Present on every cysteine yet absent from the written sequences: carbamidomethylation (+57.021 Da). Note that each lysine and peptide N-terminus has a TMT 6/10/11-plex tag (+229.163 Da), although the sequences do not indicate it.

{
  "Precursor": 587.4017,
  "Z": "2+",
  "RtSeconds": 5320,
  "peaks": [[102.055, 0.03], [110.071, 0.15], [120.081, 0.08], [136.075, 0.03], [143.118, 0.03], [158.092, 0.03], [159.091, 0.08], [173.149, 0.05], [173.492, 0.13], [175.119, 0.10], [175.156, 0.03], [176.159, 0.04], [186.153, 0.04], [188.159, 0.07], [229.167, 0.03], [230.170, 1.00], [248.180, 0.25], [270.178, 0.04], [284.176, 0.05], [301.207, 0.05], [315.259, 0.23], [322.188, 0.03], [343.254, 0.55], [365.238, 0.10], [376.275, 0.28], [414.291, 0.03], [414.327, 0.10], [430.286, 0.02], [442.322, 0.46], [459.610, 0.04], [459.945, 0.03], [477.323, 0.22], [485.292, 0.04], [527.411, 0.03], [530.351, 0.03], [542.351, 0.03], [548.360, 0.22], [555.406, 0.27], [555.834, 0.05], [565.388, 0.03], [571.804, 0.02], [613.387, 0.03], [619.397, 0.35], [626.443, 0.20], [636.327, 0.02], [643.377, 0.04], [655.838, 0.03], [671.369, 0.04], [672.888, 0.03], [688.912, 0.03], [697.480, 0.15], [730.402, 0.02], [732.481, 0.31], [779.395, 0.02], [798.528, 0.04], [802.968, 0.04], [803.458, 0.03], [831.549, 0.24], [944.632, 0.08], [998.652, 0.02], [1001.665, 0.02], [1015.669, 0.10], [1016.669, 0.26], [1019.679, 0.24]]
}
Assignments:
whole tag: 230.170
b1: 343.254
b2: 442.322
y4: 619.397
y5: 732.481
y1: 376.275
b3: 555.406
y6: 831.549
a1: 315.259
y3: 548.360
y2: 477.323
b4: 626.443
b5: 697.480
a2: 414.327
b6: 798.528
a3: 527.411
y3-18: 530.351
Interpretation: LVIAATK
Estimated confidence: secure, 99%
Mods: only the fixed ones
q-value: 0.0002
Precursor neutral mass: 1172.789 Da

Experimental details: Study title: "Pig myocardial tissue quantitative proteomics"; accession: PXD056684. Derived from Sus scrofa domesticus. Experimental condition: strain: Large White; material: myocardial tissue. Protein digestion was performed with trypsin. Data were collected with HCD fragmentation on Orbitrap Fusion.